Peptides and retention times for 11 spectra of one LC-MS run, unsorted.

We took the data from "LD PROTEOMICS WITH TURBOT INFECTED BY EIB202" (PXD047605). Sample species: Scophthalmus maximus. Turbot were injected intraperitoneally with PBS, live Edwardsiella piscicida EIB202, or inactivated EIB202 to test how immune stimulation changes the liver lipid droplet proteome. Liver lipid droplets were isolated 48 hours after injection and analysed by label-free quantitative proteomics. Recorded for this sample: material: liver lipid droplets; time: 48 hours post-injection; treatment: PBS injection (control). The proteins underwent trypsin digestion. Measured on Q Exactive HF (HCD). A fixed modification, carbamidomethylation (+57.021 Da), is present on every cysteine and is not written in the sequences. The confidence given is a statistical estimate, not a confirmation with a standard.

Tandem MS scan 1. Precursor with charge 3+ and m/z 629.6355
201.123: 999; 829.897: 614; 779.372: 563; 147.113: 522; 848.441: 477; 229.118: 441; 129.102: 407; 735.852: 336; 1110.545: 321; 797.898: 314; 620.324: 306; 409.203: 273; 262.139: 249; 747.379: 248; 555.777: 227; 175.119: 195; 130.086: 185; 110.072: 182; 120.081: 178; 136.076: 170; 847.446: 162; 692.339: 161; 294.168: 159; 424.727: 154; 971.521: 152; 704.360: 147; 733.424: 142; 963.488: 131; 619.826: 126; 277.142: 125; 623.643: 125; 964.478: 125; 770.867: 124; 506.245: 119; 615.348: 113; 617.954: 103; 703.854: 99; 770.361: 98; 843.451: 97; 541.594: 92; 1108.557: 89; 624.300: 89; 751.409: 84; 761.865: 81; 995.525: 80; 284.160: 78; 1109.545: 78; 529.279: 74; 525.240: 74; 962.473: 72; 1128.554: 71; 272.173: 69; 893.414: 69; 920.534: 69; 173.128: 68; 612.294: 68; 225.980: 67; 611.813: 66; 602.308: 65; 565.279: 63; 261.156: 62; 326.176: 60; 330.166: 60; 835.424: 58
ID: DLTSSGM(+15.99)AHQEVETLPR, 0.99
Peak identities: 175.119 = y_1 +R, 272.173 = y_2 +P, 615.348 = y_5 +ETL, 843.451 = y_7 +EV, 971.521 = y_8 +Q, 692.339 = y_12++, 735.852 = y_13++ +S, 779.372 = y_14++ +S, 829.897 = y_15++ +T, 229.118 = b_2 +DL, 330.166 = b_3 +T, 703.854 = y_13-CH4SO++, 770.361 = y_14-H2O++, 770.867 = y_14-NH3++, 797.898 = y_15-CH4SO++, 201.123 = a_2, 110.072 = imm(H), 704.360 = y_13-CH4SO++ iso1
Recorded at 20.2 min

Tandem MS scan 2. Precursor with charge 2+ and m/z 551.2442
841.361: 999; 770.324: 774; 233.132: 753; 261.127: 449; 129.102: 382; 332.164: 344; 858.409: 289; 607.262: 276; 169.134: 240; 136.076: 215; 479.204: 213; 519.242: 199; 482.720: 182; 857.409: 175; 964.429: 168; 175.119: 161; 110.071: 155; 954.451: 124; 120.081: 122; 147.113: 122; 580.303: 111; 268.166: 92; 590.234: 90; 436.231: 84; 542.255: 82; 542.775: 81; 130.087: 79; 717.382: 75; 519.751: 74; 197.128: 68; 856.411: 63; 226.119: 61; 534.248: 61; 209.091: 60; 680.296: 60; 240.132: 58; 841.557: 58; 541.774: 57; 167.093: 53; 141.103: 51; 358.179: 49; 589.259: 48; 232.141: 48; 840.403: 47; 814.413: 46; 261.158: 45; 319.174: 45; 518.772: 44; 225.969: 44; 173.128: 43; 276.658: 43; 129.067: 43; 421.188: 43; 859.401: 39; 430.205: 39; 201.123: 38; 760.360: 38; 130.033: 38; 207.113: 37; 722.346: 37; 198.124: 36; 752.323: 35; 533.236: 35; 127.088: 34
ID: M(+15.99)LAYQCSGR, 0.99
Peak identities: 175.119 = y_1 +R, 232.141 = y_2 +G, 319.174 = y_3 +S, 479.204 = y_4 +C, 607.262 = y_5 +Q, 770.324 = y_6 +Y, 841.361 = y_7 +A, 421.188 = y_7++, 954.451 = y_8 +L, 261.127 = b_2 +M(+15.99)L, 332.164 = b_3 +A, 589.259 = y_5-H2O, 590.234 = y_5-NH3, 752.323 = y_6-H2O, 197.128 = b_2-CH4SO, 268.166 = b_3-CH4SO, 233.132 = a_2, 519.242 = prec-CH4SO++, 136.076 = imm(Y)
Recorded at 7.3 min

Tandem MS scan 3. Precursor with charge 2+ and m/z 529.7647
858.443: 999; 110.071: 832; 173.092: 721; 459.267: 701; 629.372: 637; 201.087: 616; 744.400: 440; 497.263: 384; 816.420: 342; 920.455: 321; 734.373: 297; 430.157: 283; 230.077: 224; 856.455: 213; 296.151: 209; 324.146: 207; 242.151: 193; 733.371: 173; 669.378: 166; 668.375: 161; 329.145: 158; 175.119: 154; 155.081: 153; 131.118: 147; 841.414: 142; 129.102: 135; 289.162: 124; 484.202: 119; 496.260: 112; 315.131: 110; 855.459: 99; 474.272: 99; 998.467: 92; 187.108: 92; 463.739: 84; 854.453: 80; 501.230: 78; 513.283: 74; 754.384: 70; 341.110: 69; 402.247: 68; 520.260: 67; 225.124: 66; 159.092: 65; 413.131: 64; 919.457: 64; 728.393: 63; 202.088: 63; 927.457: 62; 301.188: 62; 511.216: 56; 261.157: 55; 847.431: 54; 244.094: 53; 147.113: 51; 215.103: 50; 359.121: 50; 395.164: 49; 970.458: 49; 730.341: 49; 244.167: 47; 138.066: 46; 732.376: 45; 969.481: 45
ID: AENDVAGLNR, 0.99
Peak identities: 175.119 = y_1 +R, 289.162 = y_2 +N, 402.247 = y_3 +L, 459.267 = y_4 +G, 629.372 = y_6 +VA, 744.400 = y_7 +D, 858.443 = y_8 +N, 201.087 = b_2 +AE, 315.131 = b_3 +N, 430.157 = b_4 +D, 513.283 = y_5-NH3, 841.414 = y_8-NH3, 969.481 = y_9-H2O, 970.458 = y_9-NH3, 413.131 = b_4-NH3, 511.216 = b_5-H2O, 173.092 = a_2, 187.108 = internal DV-CO, 215.103 = internal DV, 230.077 = internal ND, 242.151 = internal AGL, 244.094 = internal EN, 329.145 = internal NDV, 341.110 = internal END-H2O, 359.121 = internal END
Recorded at 9.0 min

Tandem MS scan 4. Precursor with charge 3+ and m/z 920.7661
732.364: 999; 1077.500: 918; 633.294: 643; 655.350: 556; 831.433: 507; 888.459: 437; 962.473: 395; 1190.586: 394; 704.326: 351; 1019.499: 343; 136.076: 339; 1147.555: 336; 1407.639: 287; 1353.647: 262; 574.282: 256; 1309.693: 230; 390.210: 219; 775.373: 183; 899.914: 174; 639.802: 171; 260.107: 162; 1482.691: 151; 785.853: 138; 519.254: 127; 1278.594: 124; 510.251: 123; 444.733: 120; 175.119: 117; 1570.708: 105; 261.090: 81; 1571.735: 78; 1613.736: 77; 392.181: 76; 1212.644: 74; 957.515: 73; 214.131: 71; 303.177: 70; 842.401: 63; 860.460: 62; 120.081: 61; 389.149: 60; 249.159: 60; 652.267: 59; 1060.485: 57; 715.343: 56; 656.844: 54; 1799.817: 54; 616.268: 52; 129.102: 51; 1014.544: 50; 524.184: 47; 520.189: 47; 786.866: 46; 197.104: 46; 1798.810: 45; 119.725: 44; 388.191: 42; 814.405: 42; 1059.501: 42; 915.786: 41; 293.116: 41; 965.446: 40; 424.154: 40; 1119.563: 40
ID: GRPTYEALMQMEYLDMVVNESQR, 0.99
Peak identities: 175.119 = y_1 +R, 303.177 = y_2 +Q, 390.210 = y_3 +S, 519.254 = y_4 +E, 633.294 = y_5 +N, 732.364 = y_6 +V, 831.433 = y_7 +V, 962.473 = y_8 +M, 1077.500 = y_9 +D, 1190.586 = y_10 +L, 1353.647 = y_11 +Y, 1482.691 = y_12 +E, 1613.736 = y_13 +M, 214.131 = b_2 +GR, 775.373 = b_7, 388.191 = b_7++, 888.459 = b_8 +L, 444.733 = b_8++, 1019.499 = b_9 +M, 510.251 = b_9++, 1147.555 = b_10 +Q, 574.282 = b_10++, 1278.594 = b_11 +M, 639.802 = b_11++, 1407.639 = b_12 +E, 1570.708 = b_13 +Y, 785.853 = b_13++, 842.401 = b_14++ +L, 1798.810 = b_15 +D, 899.914 = b_15++, 616.268 = y_5-NH3, 715.343 = y_6-NH3, 814.405 = y_7-NH3, 197.104 = b_2-NH3, 1119.563 = a_10, 260.107 = internal MQ, 261.090 = internal ME, 293.116 = internal YE, 389.149 = internal QME, 392.181 = internal YLD, 424.154 = internal MEY, 520.189 = internal MQME, 136.076 = imm(Y), 1799.817 = b_15 iso1
Probably co-isolated: FSCEPAGGLTSLTEPPTGPGFGVRPDL [z=3] - 524.184 = b_4, 860.460 = y_8, 957.515 = y_9, 1014.544 = y_10, 1212.644 = y_12, 1309.693 = y_13
Recorded at 71.2 min

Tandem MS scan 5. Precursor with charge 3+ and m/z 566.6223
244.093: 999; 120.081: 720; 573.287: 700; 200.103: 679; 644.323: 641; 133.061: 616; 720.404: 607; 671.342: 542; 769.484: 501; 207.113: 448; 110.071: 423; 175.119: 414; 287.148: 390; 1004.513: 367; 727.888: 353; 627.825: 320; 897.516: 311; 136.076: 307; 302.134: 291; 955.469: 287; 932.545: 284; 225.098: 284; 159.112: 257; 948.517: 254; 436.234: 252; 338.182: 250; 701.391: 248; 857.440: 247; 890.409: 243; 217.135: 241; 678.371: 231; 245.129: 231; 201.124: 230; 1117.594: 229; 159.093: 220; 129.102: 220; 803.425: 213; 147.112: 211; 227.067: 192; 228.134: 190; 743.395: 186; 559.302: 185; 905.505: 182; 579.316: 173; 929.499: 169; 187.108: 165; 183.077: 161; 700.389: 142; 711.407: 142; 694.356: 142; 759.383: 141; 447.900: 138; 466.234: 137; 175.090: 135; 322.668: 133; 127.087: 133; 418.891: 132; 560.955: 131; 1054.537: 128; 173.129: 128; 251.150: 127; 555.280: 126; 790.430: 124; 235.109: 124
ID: DQISHLFNVAHNFR, 0.99
Peak identities: 175.119 = y_1 +R, 436.234 = y_3 +NF, 573.287 = y_4 +H, 287.148 = y_4++, 644.323 = y_5 +A, 322.668 = y_5++, 743.395 = y_6 +V, 857.440 = y_7 +N, 1004.513 = y_8 +F, 1117.594 = y_9 +L, 559.302 = y_9++, 627.825 = y_10++ +H, 671.342 = y_11++ +S, 447.900 = y_11+++, 727.888 = y_12++ +I, 244.093 = b_2 +DQ, 694.356 = b_6, 955.469 = b_8 +FN, 1054.537 = b_9 +V, 555.280 = y_4-H2O, 227.067 = b_2-NH3, 560.955 = prec-NH3+++, 173.129 = internal IS-CO, 201.124 = internal IS, 225.098 = internal SH, 251.150 = internal HL, 338.182 = internal ISH, 110.071 = imm(H), 120.081 = imm(F)
Recorded at 44.4 min

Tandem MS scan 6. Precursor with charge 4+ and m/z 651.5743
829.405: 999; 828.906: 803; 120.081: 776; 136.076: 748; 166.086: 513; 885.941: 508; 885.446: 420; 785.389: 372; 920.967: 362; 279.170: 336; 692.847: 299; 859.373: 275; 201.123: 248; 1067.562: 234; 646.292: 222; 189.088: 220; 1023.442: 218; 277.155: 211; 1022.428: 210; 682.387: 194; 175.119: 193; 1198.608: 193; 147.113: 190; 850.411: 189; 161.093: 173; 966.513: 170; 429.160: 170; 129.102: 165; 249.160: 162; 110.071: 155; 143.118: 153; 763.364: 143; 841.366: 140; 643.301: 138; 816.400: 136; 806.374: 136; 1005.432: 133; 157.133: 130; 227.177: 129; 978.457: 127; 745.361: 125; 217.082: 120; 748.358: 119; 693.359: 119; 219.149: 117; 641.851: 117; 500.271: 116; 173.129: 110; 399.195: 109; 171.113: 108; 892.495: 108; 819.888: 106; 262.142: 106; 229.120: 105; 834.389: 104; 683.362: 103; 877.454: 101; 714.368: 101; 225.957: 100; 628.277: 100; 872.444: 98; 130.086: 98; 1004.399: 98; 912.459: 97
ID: TSMSGLSVALSGQWMTHFGIIHDK, 0.99
Peak identities: 147.113 = y_1 +K, 262.142 = y_2 +D, 399.195 = y_3 +H, 682.387 = y_6 +GII, 277.155 = y_7+++ +F, 966.513 = y_8 +H, 1067.562 = y_9 +T, 1198.608 = y_10 +M, 692.847 = y_11++ +W, 785.389 = y_13++ +GQ, 828.906 = y_14++ +S, 885.446 = y_15++ +L, 920.967 = y_16++ +A, 189.088 = b_2 +TS, 763.364 = b_8, 834.389 = b_9 +A, 129.102 = y_1-H2O, 130.086 = y_1-NH3, 748.358 = y_12-NH3++, 819.888 = y_14-H2O++, 912.459 = y_16-NH3++, 646.292 = b_7-H2O, 745.361 = b_8-H2O, 816.400 = b_9-H2O, 161.093 = a_2, 143.118 = internal GL-CO, 171.113 = internal GL, 173.129 = internal LS-CO, 201.123 = internal LS, 227.177 = internal II, 110.071 = imm(H), 120.081 = imm(F), 829.405 = y_14++ iso1, 885.941 = y_15++ iso1
Recorded at 70.9 min

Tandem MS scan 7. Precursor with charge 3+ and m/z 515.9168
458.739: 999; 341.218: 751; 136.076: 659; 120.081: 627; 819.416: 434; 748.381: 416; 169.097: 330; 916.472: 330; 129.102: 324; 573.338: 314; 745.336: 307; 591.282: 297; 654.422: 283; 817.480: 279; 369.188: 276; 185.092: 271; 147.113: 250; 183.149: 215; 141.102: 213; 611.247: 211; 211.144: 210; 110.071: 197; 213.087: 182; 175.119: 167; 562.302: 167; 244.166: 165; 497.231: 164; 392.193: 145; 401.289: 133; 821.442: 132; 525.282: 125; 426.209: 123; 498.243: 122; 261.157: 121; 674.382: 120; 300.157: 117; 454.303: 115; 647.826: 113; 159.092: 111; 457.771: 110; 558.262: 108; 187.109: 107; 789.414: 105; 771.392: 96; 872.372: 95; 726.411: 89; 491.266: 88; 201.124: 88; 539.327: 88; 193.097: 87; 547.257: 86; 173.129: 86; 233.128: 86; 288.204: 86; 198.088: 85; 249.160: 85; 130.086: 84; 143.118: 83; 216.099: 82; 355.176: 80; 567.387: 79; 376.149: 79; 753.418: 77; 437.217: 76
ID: KGDM(+15.99)YFNTGDLLR, 0.99
Peak identities: 175.119 = y_1 +R, 288.204 = y_2 +L, 401.289 = y_3 +L, 573.338 = y_5 +GD, 674.382 = y_6 +T, 611.247 = b_5, 872.372 = b_7 +FN, 771.392 = y_7-NH3, 169.097 = b_2-NH3, 120.081 = imm(F), 136.076 = imm(Y)
Probably co-isolated: DPYSILPPK [z=2] - 147.113 = y_1, 213.087 = b_2, 244.166 = y_2, 341.218 = y_3, 376.149 = b_3, 454.303 = y_4, 567.387 = y_5, 654.422 = y_6, 817.480 = y_7
Recorded at 36.0 min

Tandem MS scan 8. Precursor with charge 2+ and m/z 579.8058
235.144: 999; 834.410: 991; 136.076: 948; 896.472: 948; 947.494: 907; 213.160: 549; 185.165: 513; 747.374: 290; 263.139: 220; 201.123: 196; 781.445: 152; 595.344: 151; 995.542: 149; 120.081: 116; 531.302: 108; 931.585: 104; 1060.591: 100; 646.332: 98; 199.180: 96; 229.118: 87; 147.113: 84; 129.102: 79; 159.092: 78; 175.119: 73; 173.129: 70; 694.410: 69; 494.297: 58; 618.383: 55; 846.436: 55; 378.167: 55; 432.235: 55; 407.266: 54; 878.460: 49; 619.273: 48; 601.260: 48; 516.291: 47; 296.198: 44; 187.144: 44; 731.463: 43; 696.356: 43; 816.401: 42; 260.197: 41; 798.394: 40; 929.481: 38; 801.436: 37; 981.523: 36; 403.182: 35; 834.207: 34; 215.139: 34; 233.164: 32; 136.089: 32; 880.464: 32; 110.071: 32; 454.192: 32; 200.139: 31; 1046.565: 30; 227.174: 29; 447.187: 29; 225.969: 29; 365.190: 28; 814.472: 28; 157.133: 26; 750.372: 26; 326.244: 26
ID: YVDSVTSFLK, 0.99
Peak identities: 147.113 = y_1 +K, 260.197 = y_2 +L, 407.266 = y_3 +F, 494.297 = y_4 +S, 595.344 = y_5 +T, 694.410 = y_6 +V, 781.445 = y_7 +S, 896.472 = y_8 +D, 995.542 = y_9 +V, 263.139 = b_2 +YV, 378.167 = b_3 +D, 129.102 = y_1-H2O, 878.460 = y_8-H2O, 447.187 = b_4-H2O, 235.144 = a_2, 173.129 = internal VT-CO, 201.123 = internal VT, 403.182 = internal DSVT, 120.081 = imm(F), 136.076 = imm(Y)
Probably co-isolated: VLISTDVWAR [z=2] - 175.119 = y_1, 213.160 = b_2, 326.244 = b_3, 432.235 = y_3, 531.302 = y_4, 646.332 = y_5, 747.374 = y_6, 834.410 = y_7, 947.494 = y_8
Recorded at 46.1 min

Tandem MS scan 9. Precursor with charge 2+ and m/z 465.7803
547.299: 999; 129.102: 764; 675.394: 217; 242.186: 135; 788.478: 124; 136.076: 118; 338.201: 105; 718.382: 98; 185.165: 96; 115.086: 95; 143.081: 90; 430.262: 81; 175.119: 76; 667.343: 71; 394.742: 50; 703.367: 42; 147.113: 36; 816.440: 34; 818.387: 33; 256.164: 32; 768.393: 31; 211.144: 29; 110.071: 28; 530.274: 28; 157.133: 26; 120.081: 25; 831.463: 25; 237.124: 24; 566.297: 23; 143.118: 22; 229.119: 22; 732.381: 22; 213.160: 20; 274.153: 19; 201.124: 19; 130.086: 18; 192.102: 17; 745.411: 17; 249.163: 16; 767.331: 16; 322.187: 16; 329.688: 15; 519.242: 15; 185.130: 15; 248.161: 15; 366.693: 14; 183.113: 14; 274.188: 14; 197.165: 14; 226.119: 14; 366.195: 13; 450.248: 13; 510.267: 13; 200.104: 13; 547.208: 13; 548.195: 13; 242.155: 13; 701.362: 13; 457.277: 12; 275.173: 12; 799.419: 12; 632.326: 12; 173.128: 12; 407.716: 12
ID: AALKPQFR, 0.99
Peak identities: 175.119 = y_1 +R, 322.187 = y_2 +F, 450.248 = y_3 +Q, 547.299 = y_4 +P, 274.153 = y_4++, 675.394 = y_5 +K, 338.201 = y_5++, 788.478 = y_6 +L, 394.742 = y_6++, 430.262 = y_7++ +A, 143.081 = b_2 +AA, 256.164 = b_3 +L, 530.274 = y_4-NH3, 329.688 = y_5-NH3++, 115.086 = a_2, 157.133 = internal AL-CO, 185.130 = internal AL, 226.119 = internal PQ, 242.186 = internal LK, 120.081 = imm(F)
Recorded at 9.5 min

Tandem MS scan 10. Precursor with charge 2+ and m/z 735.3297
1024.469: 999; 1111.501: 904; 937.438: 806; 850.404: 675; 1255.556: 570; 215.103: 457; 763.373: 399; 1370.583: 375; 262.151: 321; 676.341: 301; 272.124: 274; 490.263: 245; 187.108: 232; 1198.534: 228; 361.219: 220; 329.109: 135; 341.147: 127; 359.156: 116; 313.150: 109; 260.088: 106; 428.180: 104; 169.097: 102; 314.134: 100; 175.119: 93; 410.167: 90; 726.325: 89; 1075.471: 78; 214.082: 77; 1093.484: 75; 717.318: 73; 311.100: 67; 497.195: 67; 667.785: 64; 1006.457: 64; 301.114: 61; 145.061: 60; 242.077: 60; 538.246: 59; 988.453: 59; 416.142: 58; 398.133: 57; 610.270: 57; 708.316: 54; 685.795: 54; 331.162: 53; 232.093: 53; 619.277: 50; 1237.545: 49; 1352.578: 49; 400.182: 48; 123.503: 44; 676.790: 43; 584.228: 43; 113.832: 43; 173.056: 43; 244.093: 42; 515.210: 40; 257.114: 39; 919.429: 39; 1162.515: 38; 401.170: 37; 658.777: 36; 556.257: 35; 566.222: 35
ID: VDGSSSSSSWEVSR, 0.99
Peak identities: 175.119 = y_1 +R, 262.151 = y_2 +S, 361.219 = y_3 +V, 490.263 = y_4 +E, 676.341 = y_5 +W, 763.373 = y_6 +S, 850.404 = y_7 +S, 937.438 = y_8 +S, 1024.469 = y_9 +S, 1111.501 = y_10 +S, 556.257 = y_10++, 1198.534 = y_11 +S, 1255.556 = y_12 +G, 1370.583 = y_13 +D, 685.795 = y_13++, 215.103 = b_2 +VD, 272.124 = b_3 +G, 359.156 = b_4 +S, 919.429 = y_8-H2O, 1006.457 = y_9-H2O, 1093.484 = y_10-H2O, 1237.545 = y_12-H2O, 619.277 = y_12-H2O++, 1352.578 = y_13-H2O, 676.790 = y_13-H2O++, 341.147 = b_4-H2O, 428.180 = b_5-H2O, 515.210 = b_6-H2O, 187.108 = a_2, 331.162 = a_4, 726.325 = prec-H2O++, 145.061 = internal GS, 173.056 = internal DG, 214.082 = internal GSS-H2O, 232.093 = internal GSS, 242.077 = internal DGS-H2O, 260.088 = internal DGS
Recorded at 12.9 min

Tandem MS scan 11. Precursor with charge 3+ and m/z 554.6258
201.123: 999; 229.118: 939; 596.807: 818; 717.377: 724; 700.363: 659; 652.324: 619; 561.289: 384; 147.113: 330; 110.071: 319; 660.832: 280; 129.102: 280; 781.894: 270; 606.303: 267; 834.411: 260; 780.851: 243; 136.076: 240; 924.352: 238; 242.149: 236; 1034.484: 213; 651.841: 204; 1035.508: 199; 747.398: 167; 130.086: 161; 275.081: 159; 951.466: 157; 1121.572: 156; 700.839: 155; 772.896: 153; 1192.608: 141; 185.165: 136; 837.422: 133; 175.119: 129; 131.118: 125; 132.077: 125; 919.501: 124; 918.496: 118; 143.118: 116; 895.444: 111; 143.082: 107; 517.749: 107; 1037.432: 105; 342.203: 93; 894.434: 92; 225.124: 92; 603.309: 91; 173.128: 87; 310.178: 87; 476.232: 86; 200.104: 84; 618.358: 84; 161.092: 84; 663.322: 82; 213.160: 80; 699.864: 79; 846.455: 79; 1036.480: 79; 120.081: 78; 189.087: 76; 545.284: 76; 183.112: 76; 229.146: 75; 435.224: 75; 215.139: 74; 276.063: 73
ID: VELQAGLNHPNENVK, 0.99
Peak identities: 147.113 = y_1 +K, 603.309 = y_5, 700.363 = y_6 +P, 837.422 = y_7 +H, 951.466 = y_8 +N, 476.232 = y_8++, 1121.572 = y_10 +GL, 561.289 = y_10++, 1192.608 = y_11 +A, 596.807 = y_11++, 660.832 = y_12++ +Q, 717.377 = y_13++ +L, 781.894 = y_14++ +E, 229.118 = b_2 +VE, 342.203 = b_3 +L, 129.102 = y_1-H2O, 130.086 = y_1-NH3, 652.324 = y_12-NH3++, 772.896 = y_14-H2O++, 201.123 = a_2, 200.104 = internal QA, 242.149 = internal LQ, 110.071 = imm(H)
Recorded at 15.7 min